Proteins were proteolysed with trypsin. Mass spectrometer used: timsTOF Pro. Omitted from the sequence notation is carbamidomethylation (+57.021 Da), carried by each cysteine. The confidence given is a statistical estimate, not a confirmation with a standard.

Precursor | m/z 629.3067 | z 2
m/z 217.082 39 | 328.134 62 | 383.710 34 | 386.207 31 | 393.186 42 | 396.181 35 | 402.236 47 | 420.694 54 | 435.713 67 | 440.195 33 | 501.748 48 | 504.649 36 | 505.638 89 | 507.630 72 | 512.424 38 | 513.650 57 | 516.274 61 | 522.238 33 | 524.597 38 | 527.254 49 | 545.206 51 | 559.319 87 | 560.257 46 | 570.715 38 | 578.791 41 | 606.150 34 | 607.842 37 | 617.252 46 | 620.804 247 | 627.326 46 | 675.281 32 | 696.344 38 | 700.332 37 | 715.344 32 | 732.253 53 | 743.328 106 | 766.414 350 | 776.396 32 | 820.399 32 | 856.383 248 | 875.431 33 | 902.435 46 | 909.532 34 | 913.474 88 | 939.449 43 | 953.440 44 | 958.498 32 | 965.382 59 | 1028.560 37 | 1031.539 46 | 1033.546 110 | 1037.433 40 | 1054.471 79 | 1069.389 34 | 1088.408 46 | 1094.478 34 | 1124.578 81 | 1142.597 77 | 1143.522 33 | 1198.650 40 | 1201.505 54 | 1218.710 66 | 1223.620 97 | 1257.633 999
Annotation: 402.236 = y4 | 516.274 = y5 | 766.414 = y7 | 383.710 = y7++ | 913.474 = y8 | 1142.597 = y10 | 217.082 = b2 | 856.383 = b7 | 953.440 = b8 | 1054.471 = b9 | 1124.578 = y10-H2O | 1094.478 = b10-NH3 | 620.804 = p-NH3++
Peptide call: DTQFHINPTGK
Conf.: confident, 99%
Mods: none
Elemental formula: C55H84N16O18
Calculated mass: 1256.6149 Da
Error: -12.8 ppm
Backbone bonds with an ion: 8 of 10
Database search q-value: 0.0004
Precursor neutral mass: 1256.599 Da
Order taken from the database: H5-I6, G10-K11